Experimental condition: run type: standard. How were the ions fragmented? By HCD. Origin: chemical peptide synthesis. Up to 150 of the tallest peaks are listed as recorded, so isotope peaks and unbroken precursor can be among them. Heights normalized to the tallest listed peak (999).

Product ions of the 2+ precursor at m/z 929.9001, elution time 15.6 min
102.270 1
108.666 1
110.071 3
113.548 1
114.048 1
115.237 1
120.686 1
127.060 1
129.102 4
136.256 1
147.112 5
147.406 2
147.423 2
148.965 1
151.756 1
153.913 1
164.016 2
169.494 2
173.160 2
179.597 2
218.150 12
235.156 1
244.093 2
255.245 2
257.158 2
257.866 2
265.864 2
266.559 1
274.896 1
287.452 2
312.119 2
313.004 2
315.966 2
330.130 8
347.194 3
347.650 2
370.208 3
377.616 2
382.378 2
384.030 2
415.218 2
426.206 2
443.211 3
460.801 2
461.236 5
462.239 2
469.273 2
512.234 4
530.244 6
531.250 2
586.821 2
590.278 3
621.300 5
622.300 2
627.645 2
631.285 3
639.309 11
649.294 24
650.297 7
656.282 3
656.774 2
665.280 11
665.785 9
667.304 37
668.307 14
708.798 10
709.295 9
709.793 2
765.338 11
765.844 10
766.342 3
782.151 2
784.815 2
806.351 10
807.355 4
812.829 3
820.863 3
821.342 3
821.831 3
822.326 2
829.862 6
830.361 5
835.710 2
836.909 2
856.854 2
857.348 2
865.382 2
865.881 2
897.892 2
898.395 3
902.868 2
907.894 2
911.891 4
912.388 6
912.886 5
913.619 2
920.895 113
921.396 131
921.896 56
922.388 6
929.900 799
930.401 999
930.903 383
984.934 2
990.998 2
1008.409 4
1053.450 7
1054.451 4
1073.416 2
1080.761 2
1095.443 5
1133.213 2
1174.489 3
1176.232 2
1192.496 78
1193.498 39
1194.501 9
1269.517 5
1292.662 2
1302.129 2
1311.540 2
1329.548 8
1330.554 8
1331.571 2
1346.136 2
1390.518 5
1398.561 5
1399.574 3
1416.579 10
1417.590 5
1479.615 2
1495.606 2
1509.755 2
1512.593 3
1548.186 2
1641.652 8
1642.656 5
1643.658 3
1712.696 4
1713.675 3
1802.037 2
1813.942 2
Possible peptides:
  EAELSHPSSDSEENEAK (confidence 99%)
Modifications: none
Chemical formula: C74H115N21O35
Precursor mass error: -0.4 ppm
Share of listed intensity explained: 95%
Stretches of unproven order: S9-D10, S11-E12
Labelled peaks: 147.112 = y_1 +K, 218.150 = y_2 +A, 347.194 = y_3 +E, 461.236 = y_4 +N, 590.278 = y_5 +E, 806.351 = y_7 +SE, 1008.409 = y_9 +SD, 1095.443 = y_10 +S, 1192.496 = y_11 +P, 1329.548 = y_12 +H, 665.280 = y_12++, 1416.579 = y_13 +S, 708.798 = y_13++, 765.338 = y_14++ +L, 829.862 = y_15++ +E, 865.382 = y_16++ +A, 330.130 = b_3 +EAE, 443.211 = b_4 +L, 530.244 = b_5 +S, 667.304 = b_6 +H, 1053.450 = b_10, 1269.517 = b_12 +SE, 1398.561 = b_13 +E, 1512.593 = b_14 +N, 1641.652 = b_15 +E, 1712.696 = b_16 +A, 856.854 = b_16++, 129.102 = y_1-H2O, 1174.489 = y_11-H2O, 1311.540 = y_12-H2O, 656.282 = y_12-H2O++, 656.774 = y_12-NH3++, 820.863 = y_15-H2O++, 312.119 = b_3-H2O, 512.234 = b_5-H2O, 649.294 = b_6-H2O, 415.218 = a_4, 639.309 = a_6, 920.895 = p-H2O++, 929.900 = p++, 244.093 = internal EN, 110.071 = immonium H, 462.239 = y_4 iso1, 531.250 = b_5 iso1, 650.297 = b_6-H2O iso1, 665.785 = y_12++ iso1, 668.307 = b_6 iso1, 709.295 = y_13++ iso1, 709.793 = y_13++ iso2, 765.844 = y_14++ iso1, 766.342 = y_14++ iso2, 807.355 = y_7 iso1, 830.361 = y_15++ iso1, 857.348 = b_16++ iso1, 865.881 = y_16++ iso1, 921.396 = p-H2O++ iso1, 921.896 = p-H2O++ iso2, 930.401 = p++ iso1, 930.903 = p++ iso2, 1054.451 = b_10 iso1, 1193.498 = y_11 iso1, 1194.501 = y_11 iso2, 1330.554 = y_12 iso1, 1399.574 = b_13 iso1, 1417.590 = y_13 iso1, 1642.656 = b_15 iso1, 1643.658 = b_15 iso2